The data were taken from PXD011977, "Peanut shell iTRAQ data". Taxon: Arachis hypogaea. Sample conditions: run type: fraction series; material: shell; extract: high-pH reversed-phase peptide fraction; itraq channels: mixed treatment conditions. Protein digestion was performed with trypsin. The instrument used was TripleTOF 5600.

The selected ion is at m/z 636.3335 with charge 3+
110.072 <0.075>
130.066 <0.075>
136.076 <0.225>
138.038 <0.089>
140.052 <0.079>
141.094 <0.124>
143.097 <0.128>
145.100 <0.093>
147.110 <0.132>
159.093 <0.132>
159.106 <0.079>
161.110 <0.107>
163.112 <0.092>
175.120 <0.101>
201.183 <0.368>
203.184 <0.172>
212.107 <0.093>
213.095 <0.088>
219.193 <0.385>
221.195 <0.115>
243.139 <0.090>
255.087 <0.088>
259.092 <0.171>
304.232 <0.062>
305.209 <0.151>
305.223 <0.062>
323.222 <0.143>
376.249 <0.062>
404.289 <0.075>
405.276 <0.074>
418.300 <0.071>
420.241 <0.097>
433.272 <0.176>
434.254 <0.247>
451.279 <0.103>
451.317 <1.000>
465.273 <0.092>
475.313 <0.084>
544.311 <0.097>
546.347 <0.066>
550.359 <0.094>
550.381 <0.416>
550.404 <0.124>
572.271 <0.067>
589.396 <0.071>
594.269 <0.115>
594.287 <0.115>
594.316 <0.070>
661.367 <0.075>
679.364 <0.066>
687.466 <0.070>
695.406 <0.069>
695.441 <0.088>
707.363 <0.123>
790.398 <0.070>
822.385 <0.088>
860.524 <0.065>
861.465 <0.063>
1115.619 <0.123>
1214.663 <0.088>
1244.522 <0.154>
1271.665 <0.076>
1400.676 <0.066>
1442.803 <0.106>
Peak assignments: 451.32 y_1 +K(+304.21), 550.38 y_2 +V, 434.25 b_1 +(+304.21)-E, 594.29 b_2 +C(+57.02), 707.36 b_3 +I, 822.39 b_4 +D, 1244.52 b_7 +C(+57.02)FD, 679.36 a_3
First choice: (+304.21)-EC(+57.02)IDC(+57.02)FDLVK(+304.21) (prob. 0.99)
Modifications: an iTRAQ 8-plex tag on the N-terminus, carbamidomethylation on C2, carbamidomethylation on C5 and an iTRAQ 8-plex tag on K10 | Elemental formula: C69[13C]14H135N19[15N]2O25S2 | Monoisotopic mass: 1905.9790 Da | Mass error: -0.2 ppm | Explained intensity: 27% | Order taken from the database: C5-D7